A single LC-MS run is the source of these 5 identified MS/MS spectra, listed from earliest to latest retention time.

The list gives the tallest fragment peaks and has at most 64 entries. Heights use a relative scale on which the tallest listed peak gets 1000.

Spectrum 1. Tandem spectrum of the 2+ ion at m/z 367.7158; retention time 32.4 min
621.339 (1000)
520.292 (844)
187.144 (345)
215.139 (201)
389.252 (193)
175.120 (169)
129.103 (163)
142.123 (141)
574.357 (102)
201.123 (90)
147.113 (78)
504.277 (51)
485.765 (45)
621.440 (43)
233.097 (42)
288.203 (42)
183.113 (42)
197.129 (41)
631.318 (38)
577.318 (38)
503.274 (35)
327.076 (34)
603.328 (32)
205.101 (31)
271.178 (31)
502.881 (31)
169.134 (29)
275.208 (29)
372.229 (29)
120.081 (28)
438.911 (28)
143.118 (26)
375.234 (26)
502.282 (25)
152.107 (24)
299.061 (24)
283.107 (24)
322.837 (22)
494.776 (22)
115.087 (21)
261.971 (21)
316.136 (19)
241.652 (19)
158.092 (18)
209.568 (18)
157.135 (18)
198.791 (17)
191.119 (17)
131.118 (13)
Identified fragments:
| m/z | ion |
|---|---|
| 175.120 | y1 +R |
| 288.203 | y2 +I |
| 389.252 | y3 +T |
| 520.292 | y4 +M |
| 621.339 | y5 +T |
| 215.139 | b2 +IT |
| 158.092 | y1-17 |
| 271.178 | y2-17 |
| 372.229 | y3-17 |
| 502.282 | y4-18 |
| 603.328 | y5-18 |
| 197.129 | b2-18 |
| 187.144 | a2 |
| 205.101 | TM-28 internal |
| 233.097 | TM internal |
Possible sequences: {"ITMTIR": "high"}
Theoretical neutral mass: 733.4156 Da
Cleavages seen: 5 of 5
Order taken from the database: none

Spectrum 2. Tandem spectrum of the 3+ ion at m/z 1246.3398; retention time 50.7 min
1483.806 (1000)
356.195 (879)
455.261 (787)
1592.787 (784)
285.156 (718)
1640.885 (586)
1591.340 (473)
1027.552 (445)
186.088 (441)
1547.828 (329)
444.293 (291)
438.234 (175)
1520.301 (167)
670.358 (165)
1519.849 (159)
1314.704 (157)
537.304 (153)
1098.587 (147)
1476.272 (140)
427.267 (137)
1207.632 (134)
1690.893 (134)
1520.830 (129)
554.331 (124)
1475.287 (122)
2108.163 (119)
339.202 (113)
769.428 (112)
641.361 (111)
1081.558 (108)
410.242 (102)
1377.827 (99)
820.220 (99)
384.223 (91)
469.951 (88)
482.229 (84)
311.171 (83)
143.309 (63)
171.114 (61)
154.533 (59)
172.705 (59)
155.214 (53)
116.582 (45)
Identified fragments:
| m/z | ion |
|---|---|
| 444.293 | y4 |
| 1027.552 | y10 |
| 1098.587 | y11 +A |
| 1081.558 | y20^2+ |
| 1520.301 | y29^2+ |
| 186.088 | b2 +AN |
| 285.156 | b3 +V |
| 356.195 | b4 +A |
| 455.261 | b5 +V |
| 554.331 | b6 +V |
| 641.361 | b7 +S |
| 769.428 | b9 +GA |
| 427.267 | y4-17 |
| 1476.272 | y28-17^2+ |
| 438.234 | b5-17 |
| 537.304 | b6-17 |
| 171.114 | VA internal |
| 339.202 | PLQ internal |
| 384.223 | NVAV internal |
| 410.242 | APLQ internal |
Possible sequences: {"ANVAVVSGAPLQGQLVARPSSINYM[Oxidation]VAPVTGNDVGIR": "fairly high"}
Theoretical neutral mass: 3735.9730 Da
Cleavages seen: 12 of 36
Order taken from the database: A1-N2, P10-A17, R18-V26, P28-D33, V34-R37

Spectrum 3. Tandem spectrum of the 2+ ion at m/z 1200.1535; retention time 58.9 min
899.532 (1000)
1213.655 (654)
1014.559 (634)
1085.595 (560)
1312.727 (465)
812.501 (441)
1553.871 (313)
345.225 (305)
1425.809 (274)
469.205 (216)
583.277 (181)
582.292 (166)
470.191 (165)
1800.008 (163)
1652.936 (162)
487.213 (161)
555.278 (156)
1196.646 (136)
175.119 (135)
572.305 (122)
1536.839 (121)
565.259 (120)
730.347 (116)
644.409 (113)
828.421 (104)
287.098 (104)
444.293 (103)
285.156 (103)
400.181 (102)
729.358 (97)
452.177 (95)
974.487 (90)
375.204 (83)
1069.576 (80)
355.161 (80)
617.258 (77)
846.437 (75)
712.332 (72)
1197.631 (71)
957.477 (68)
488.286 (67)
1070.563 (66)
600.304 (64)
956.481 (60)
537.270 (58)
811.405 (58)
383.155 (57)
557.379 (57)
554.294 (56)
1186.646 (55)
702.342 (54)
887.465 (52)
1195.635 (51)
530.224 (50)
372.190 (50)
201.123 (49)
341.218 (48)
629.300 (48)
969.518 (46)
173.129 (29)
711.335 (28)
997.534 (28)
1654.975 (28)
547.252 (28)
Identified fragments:
| m/z | ion |
|---|---|
| 175.119 | y1 +R |
| 345.225 | y3 +GL |
| 444.293 | y4 +V |
| 557.379 | y5 +L |
| 644.409 | y6 +S |
| 812.501 | y8 +PA |
| 899.532 | y9 +S |
| 1014.559 | y10 +N[Deamidated] |
| 1085.595 | y11 +A |
| 1213.655 | y12 +Q |
| 1312.727 | y13 +V |
| 1425.809 | y14 +L |
| 1553.871 | y15 +Q |
| 1652.936 | y16 +V |
| 1800.008 | y17 +F |
| 201.123 | b2 +SI |
| 487.213 | b5 +DNG |
| 600.304 | b6 +I |
| 846.437 | b8 +FV |
| 974.487 | b9 +Q |
| 1186.646 | b11 +LV |
| 997.534 | y10-17 |
| 1195.635 | y12-18 |
| 1536.839 | y15-17 |
| 469.205 | b5-18 |
| 470.191 | b5-17 |
| 582.292 | b6-18 |
| 583.277 | b6-17 |
| 729.358 | b7-18 |
| 730.347 | b7-17 |
| 828.421 | b8-18 |
| 956.481 | b9-18 |
| 957.477 | b9-17 |
| 1069.576 | b10-18 |
| 1070.563 | b10-17 |
| 173.129 | a2 |
| 572.305 | a6 |
| 285.156 | NGI internal |
| 287.098 | DNG internal |
| 341.218 | VQL internal |
| 375.204 | FVQ internal |
| 400.181 | IDNG internal |
| 488.286 | IFVQ internal |
Possible sequences: {"SIDNGIFVQLVQAN[Deamidated]SPASLVGLR": "high"}
Theoretical neutral mass: 2398.2856 Da
Cleavages seen: 17 of 22
Order taken from the database: S1-I2, D3-G5, P16-A17, G21-L22

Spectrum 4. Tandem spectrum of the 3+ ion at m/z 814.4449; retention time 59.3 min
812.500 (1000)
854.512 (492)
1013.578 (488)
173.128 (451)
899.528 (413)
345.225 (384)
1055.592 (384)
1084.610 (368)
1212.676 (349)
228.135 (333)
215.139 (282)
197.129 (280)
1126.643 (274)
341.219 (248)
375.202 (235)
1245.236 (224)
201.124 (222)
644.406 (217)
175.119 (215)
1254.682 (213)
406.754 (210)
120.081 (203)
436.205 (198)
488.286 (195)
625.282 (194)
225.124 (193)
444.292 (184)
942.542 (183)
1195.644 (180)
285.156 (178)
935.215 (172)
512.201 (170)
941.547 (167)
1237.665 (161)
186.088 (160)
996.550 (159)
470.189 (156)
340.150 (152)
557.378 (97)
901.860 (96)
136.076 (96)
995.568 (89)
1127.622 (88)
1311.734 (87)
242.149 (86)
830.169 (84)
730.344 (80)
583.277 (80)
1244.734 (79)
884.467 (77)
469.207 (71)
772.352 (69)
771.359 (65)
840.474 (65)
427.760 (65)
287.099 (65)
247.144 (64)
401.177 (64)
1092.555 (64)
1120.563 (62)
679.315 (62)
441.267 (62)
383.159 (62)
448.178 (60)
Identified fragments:
| m/z | ion |
|---|---|
| 175.119 | y1 +R |
| 345.225 | y3 +GL |
| 444.292 | y4 +V |
| 557.378 | y5 +L |
| 644.406 | y6 +S |
| 812.500 | y8 +PA |
| 406.754 | y8^2+ |
| 899.528 | y9 +S |
| 1013.578 | y10 +N |
| 1084.610 | y11 +A |
| 1212.676 | y12 +Q |
| 1311.734 | y13 +V |
| 441.267 | y9-18^2+ |
| 995.568 | y10-18 |
| 996.550 | y10-17 |
| 1195.644 | y12-17 |
| 772.352 | b7-18 |
| 173.128 | SL-28 internal |
| 186.088 | AN internal |
| 201.124 | SL internal |
| 228.135 | VQ internal |
| 242.149 | QL internal |
| 247.144 | FV internal |
| 285.156 | NGI internal |
| 287.099 | DNG internal |
| 341.219 | VQL internal |
| 375.202 | FVQ internal |
| 401.177 | QANS internal |
| 488.286 | IFVQ internal |
| 120.081 | immonium F |
Possible sequences: {"[Carbamyl]-SIDNGIFVQLVQANSPASLVGLR": "high"}
Theoretical neutral mass: 2440.3074 Da
Cleavages seen: 11 of 22
Order taken from the database: S1-L10, P16-A17, G21-L22

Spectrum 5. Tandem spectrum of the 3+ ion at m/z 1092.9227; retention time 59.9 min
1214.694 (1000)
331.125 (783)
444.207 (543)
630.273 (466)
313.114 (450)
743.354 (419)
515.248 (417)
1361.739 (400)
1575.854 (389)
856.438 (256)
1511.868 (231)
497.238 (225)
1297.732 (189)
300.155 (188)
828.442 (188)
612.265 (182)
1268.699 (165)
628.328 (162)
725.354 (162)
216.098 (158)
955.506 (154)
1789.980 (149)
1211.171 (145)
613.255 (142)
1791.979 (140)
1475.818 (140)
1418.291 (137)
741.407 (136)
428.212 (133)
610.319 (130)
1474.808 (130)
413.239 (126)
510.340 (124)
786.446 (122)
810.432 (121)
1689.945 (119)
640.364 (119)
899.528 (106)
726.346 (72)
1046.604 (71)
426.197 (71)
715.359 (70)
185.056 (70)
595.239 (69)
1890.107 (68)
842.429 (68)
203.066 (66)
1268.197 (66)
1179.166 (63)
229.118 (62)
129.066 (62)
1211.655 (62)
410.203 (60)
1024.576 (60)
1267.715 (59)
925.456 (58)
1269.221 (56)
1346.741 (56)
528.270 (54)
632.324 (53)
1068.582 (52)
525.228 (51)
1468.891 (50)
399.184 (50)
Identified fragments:
| m/z | ion |
|---|---|
| 510.340 | y4 |
| 786.446 | y6 +FE |
| 899.528 | y7 +I |
| 1046.604 | y8 +F |
| 1214.694 | y10 +PA |
| 1361.739 | y11 +M[Oxidation] |
| 1474.808 | y12 +I |
| 1575.854 | y13 +T |
| 1789.980 | y15 +TI |
| 1211.171 | y22^2+ |
| 1267.715 | y23^2+ +L |
| 203.066 | b2 +DS |
| 331.125 | b3 +Q |
| 444.207 | b4 +I |
| 515.248 | b5 +A |
| 630.273 | b6 +D |
| 743.354 | b7 +I |
| 856.438 | b8 +L |
| 1297.732 | y11-64 |
| 1511.868 | y13-64 |
| 1179.166 | y22-64^2+ |
| 185.056 | b2-18 |
| 313.114 | b3-18 |
| 426.197 | b4-18 |
| 497.238 | b5-18 |
| 612.265 | b6-18 |
| 613.255 | b6-17 |
| 725.354 | b7-18 |
| 925.456 | b9-18 |
| 715.359 | a7 |
| 828.442 | a8 |
| 216.098 | SQ internal |
| 229.118 | DI internal |
| 300.155 | IAD internal |
| 413.239 | IADI internal |
| 428.212 | QIAD internal |
| 1475.818 | y12 M+1 |
Possible sequences: {"DSQIADILSTSGTVVTITIM[Oxidation]PAFIFEHIIK": "high"}
Theoretical neutral mass: 3275.7363 Da
Cleavages seen: 16 of 29
Order taken from the database: D1-S2, S9-V15, T16-I17, P21-A22, F25-E26, H27-K30

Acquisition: The origin of the sample is Homo sapiens. Proteins were digested with trypsin. Fragmented using HCD.